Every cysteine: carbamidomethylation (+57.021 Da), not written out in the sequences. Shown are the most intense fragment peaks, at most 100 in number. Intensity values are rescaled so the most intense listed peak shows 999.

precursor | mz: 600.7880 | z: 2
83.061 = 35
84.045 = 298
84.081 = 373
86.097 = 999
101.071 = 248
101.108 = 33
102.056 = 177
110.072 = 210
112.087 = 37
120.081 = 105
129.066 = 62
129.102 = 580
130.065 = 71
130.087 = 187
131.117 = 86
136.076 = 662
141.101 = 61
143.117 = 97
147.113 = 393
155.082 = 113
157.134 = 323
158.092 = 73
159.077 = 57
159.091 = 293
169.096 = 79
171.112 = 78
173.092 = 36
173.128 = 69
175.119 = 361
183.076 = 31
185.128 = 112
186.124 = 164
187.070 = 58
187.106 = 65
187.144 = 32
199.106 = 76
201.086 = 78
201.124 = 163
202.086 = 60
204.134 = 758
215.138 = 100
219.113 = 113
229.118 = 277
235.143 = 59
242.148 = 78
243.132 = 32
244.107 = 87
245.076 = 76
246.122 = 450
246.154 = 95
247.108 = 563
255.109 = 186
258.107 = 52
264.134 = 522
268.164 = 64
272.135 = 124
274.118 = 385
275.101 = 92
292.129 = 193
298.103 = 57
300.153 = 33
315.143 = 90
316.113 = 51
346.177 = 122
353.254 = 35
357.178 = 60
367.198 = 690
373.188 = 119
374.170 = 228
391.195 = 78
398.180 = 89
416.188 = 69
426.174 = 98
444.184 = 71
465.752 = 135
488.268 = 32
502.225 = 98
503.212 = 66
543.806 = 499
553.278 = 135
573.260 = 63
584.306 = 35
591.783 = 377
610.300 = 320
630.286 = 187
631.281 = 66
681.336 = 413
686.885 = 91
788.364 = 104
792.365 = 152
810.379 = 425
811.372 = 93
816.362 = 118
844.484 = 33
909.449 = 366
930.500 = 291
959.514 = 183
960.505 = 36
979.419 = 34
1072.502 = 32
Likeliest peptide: QYVEAGWYGK (very high, 99%)
Modified residues: none | Elemental formula: C57H77N13O16 | Theoretical neutral mass: 1199.5611 Da | Precursor mass error: +0.3 ppm | Matched intensity: 58% | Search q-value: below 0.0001 | From protein: 3-hydroxybutyryl-CoA dehydrogenase (mmgB, Q1D5U1) | Protein positions: 264-273 | Taxon: Myxococcus xanthus | Stretches of unproven order: none
Peak labels:
imm. E-18 84.045
imm. K-17 84.081
a1 101.071
imm. K 101.108
imm. E 102.056
AG internal 129.066
y1-18 129.102
y1-17 130.087
imm. Y 136.076
y1 147.113
imm. W 159.091
EA-28 internal 173.092
EA-18 internal 183.076
y2-18 186.124
y2-17 187.106
EA internal 201.086
VE-28 internal 201.124
y2 204.134
VE internal 229.118
GW internal 244.107
EAG internal 258.107
a2 264.134
b2-18 274.118
b2-17 275.101
b2 292.129
VEA internal 300.153
AGW internal 315.143
VEAG internal 357.178
y3 367.198
b3-18 373.188
b3-17 374.170
b3 391.195
b4-18 502.225
b4-17 503.212
y4 553.278
b5-18 573.260
prec-18^2 591.783
y5 610.300
b6-18 630.286
y6 681.336
y7-18 792.365
y7 810.379
b7-18 816.362
y8 909.449
y9 1072.502

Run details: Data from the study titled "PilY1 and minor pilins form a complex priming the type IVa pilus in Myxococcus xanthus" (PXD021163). The sample was obtained from Myxococcus xanthus DK 1622. Sample details: strain: DK1622 derivative. Protease for the digest: trypsin. Spectra were acquired on Q Exactive.